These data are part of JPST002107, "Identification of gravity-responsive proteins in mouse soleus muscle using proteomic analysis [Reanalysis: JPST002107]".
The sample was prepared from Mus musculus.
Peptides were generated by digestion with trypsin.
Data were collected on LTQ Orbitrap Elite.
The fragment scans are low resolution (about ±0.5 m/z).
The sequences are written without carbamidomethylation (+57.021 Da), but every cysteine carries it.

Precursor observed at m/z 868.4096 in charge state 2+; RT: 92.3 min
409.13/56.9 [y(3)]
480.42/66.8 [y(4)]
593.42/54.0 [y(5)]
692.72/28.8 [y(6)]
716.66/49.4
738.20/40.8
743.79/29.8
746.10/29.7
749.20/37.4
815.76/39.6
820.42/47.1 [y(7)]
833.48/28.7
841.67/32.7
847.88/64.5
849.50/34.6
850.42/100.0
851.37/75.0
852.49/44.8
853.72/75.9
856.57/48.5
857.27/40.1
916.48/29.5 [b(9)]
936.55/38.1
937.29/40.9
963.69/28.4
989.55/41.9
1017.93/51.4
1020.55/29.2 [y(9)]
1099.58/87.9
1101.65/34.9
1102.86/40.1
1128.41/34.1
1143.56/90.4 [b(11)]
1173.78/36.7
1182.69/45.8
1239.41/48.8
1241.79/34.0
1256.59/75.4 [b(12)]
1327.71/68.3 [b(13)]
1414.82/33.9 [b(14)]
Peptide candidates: {"[Glu->pyro-Glu]-ETADTDTAEQVIASFR": "uncertain, 40%"}